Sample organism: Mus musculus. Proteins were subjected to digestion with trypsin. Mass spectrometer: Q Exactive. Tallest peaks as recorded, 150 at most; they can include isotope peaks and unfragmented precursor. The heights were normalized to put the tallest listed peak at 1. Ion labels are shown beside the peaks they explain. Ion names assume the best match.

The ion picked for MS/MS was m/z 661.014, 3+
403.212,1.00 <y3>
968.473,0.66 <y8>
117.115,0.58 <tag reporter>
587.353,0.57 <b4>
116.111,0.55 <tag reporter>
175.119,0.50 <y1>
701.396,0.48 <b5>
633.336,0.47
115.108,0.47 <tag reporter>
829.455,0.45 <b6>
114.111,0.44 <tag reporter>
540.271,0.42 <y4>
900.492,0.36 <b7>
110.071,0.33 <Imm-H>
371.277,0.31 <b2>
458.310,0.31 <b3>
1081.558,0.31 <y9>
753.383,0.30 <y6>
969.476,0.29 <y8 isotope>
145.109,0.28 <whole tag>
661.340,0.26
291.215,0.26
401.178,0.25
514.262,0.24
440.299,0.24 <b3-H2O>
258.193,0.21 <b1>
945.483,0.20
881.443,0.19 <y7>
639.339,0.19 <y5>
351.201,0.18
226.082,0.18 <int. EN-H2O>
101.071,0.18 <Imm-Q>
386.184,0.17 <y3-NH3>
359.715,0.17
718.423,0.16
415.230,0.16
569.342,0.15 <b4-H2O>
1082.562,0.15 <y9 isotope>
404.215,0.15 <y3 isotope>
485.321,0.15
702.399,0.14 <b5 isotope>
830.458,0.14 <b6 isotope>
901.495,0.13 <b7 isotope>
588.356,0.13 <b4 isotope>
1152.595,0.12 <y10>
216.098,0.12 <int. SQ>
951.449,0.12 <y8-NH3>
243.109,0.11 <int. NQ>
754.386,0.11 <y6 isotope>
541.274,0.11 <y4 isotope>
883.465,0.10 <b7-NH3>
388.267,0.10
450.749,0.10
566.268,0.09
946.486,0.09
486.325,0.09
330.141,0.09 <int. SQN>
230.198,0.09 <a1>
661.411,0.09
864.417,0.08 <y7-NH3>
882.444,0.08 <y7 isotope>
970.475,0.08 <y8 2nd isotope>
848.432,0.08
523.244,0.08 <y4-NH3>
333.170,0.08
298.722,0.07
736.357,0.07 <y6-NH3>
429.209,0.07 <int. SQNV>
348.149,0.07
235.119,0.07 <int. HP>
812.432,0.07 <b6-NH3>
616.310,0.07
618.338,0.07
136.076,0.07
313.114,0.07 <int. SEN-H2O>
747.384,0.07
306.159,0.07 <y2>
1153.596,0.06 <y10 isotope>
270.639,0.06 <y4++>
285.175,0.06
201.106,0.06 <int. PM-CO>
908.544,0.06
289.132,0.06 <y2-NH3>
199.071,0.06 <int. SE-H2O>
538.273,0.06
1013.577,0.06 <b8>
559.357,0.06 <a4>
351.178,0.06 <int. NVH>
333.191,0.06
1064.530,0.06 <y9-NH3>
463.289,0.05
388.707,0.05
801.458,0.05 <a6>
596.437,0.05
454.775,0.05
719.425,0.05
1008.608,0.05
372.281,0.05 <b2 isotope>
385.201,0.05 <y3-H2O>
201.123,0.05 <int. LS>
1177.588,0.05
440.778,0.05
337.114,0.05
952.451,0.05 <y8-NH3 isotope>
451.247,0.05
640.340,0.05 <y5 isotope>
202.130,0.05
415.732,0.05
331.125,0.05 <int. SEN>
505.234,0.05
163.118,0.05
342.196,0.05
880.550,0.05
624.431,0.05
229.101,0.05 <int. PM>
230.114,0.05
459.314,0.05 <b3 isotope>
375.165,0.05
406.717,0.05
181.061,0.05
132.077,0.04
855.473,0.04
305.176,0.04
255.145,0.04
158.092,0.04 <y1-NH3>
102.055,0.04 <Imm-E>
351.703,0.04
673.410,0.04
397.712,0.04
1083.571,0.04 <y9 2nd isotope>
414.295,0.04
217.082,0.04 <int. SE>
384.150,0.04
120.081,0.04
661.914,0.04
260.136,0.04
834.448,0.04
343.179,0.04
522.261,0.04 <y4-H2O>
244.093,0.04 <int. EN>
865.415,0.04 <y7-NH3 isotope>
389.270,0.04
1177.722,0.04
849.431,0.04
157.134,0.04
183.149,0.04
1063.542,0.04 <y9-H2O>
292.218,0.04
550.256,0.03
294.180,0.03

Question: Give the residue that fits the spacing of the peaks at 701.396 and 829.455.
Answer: The match is glutamine (Q): gap 128.059, residue mass 128.059.

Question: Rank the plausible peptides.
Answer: [+144.1021]-ILSENQALSQNVHPMR, 0.90

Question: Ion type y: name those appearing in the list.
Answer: y1, y2, y3, y4, y5, y6, y7, y8, y9 and y10.

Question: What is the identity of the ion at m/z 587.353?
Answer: The ion observed at m/z 587.353 is b4. It represents the first 4 residues (ILSE), charge 1+.